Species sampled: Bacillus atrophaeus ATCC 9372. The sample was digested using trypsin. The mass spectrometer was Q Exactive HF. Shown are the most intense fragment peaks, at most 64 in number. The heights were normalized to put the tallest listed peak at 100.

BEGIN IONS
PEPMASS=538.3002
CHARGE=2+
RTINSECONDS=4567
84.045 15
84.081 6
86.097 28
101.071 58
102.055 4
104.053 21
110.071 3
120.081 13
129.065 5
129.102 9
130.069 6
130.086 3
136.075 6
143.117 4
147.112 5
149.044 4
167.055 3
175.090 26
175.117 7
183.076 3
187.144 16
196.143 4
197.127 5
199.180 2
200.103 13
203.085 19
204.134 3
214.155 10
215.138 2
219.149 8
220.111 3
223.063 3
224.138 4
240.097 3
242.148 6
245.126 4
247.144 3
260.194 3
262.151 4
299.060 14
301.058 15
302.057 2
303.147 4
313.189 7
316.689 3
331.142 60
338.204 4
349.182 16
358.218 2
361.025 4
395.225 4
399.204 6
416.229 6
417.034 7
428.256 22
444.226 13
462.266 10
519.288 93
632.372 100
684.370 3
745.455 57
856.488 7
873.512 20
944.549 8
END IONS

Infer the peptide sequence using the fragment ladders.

The precursor at m/z 538.3002 with charge 2+ has a neutral mass of 1074.586 Da.

y series from the C-terminal end, starting value H2O + H+ (19.018):
y1 175.117: +156.099 = R
y2 262.151: +87.034 = S
y3 349.182: +87.031 = S
y4 462.266: +113.084 = L/I
y5 519.288: +57.022 = G
y6 632.372: +113.084 = L/I
y7 745.455: +113.083 = L/I
y8 873.512: +128.057 = Q
y9 944.549: +71.037 = A
Spacing between the final y ion and MH+: 131.04 = M

With a proton (1.007) as the starting point, the b ladder from the N-terminus reads:
b2 203.085: +202.078 = a gap that may be A + M, or D + S, or T + T (this step gives no order)
b3 331.142: +128.057 = Q
b4 444.226: +113.084 = L/I

Match: MAQILGLSSR, calculated mass 1074.586 Da. Note that the steps do not separate L from I.

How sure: confident
Ions assigned:
84.045 → imm Q-NH3
86.097 → imm L/I
101.071 → imm Q
104.053 → imm M
175.090 → a2
175.117 → y1
200.103 → internal-AQ
203.085 → b2
214.155 → internal-QI-CO
242.148 → internal-QI
245.126 → y2-NH3
262.151 → y2
303.147 → a3
316.689 → y6(2+)
331.142 → b3
349.182 → y3
416.229 → a4
428.256 → y8-H2O(2+)
444.226 → b4
462.266 → y4
519.288 → y5
632.372 → y6
745.455 → y7
856.488 → y8-NH3
873.512 → y8
944.549 → y9